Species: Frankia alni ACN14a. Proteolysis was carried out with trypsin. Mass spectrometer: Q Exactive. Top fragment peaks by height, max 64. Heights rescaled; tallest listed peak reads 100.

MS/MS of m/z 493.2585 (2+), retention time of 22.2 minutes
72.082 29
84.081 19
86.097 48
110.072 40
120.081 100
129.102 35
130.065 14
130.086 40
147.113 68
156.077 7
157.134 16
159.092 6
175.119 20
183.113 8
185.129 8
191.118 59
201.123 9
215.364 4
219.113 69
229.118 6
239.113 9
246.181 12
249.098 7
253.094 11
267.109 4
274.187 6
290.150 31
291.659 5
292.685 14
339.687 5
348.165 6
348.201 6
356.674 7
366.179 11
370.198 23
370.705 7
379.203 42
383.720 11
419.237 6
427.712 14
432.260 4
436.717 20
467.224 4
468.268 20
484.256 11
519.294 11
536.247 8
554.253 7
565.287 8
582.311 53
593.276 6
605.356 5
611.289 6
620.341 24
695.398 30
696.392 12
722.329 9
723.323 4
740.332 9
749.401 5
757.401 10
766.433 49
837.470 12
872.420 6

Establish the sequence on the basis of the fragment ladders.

With a charge of 2+, the precursor at m/z 493.2585 amounts to 984.502 Da as a neutral molecule.

For the y series, read from the C-terminus and start from water plus a proton (19.018):
y1 147.113: +128.095 = K
y2 246.181: +99.068 = V
y3 432.260: +186.079 = W
y4 519.294: +87.034 = S
y5 620.341: +101.047 = T
y6 757.401: +137.060 = H
y7 872.420: +115.019 = D
Difference between MH+ and the last y ion: 113.09 = L/I

b ions: N-terminus first, starting mass one proton (1.007):
b2 229.118: +228.111 = a gap that fits D + L/I, or E + V, or M + P (order open)
b3 366.179: +137.061 = H
b4 467.224: +101.045 = T
b5 554.253: +87.029 = S
b6 740.332: +186.079 = W
Remaining mass between the last b ion and MH+ - H2O: 227.17 = a gap that fits K + V (order open)

The spectrum matches LDHTSWVK, whose calculated mass is 984.503 Da. The mass differences alone cannot distinguish L from I.

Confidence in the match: very strong, 99%
Assigned peaks: 147.113 [y1]; 246.181 [y2]; 432.260 [y3]; 519.294 [y4]; 620.341 [y5]; 757.401 [y6]; 379.203 [y6^2]; 872.420 [y7]; 436.717 [y7^2]; 229.118 [b2]; 366.179 [b3]; 467.224 [b4]; 554.253 [b5]; 740.332 [b6]; 129.102 [y1-H2O]; 130.086 [y1-NH3]; 370.198 [y6-H2O^2]; 427.712 [y7-H2O^2]; 348.165 [b3-H2O]; 536.247 [b5-H2O]; 722.329 [b6-H2O]; 201.123 [a2]; 484.256 [precursor-H2O^2]; 239.113 [int(HT)]; 253.094 [int(DH)]; 72.082 [imm(V)]; 84.081 [imm(K-NH3)]; 86.097 [imm(L/I)]; 110.072 [imm(H)]; 159.092 [imm(W)]